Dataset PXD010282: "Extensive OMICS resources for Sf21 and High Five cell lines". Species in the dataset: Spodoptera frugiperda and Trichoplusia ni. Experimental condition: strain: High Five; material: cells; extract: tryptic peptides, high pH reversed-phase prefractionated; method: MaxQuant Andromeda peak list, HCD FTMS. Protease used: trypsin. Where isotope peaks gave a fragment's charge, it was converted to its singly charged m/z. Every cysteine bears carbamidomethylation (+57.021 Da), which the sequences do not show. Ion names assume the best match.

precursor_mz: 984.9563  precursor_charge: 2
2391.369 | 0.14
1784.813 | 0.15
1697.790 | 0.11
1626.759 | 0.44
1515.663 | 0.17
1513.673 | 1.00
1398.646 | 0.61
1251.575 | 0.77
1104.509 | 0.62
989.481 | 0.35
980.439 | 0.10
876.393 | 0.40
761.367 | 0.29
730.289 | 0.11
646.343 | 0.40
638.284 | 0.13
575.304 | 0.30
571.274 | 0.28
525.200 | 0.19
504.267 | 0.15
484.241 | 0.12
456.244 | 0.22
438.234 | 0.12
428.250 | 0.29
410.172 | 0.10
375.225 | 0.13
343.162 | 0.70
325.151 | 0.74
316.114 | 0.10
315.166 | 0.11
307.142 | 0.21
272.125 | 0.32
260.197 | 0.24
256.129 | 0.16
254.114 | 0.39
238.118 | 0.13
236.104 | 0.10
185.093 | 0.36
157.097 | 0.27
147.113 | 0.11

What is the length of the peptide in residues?
The peptide is 18 residues long.

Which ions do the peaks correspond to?
y1 at 147.11, a2 at 157.10, b2 at 185.09, internal PSA-H2O at 238.12, b3-H2O at 254.11, internal PSA at 256.13, y2 at 260.20, b3 at 272.13, a4 at 315.17, internal AED at 316.11, b4-H2O at 325.15, b4 at 343.16, y3 at 375.23, internal DFF at 410.17, a5 at 428.25, b5-H2O at 438.23, b5 at 456.24, internal PSAID at 484.24, y4 at 504.27, internal DFFD at 525.20, b6 at 571.27, y5 at 575.30, y6 at 646.34, y7 at 761.37, y8 at 876.39, b9 at 980.44, y9 at 989.48, y10 at 1104.51, y11 at 1251.58, y12 at 1398.65, y13 at 1513.67, y14 at 1626.76, y15 at 1697.79, y16 at 1784.81

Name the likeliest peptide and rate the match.
SPSAIDFFDIDDAAEDIK
Reliability: very high, 99%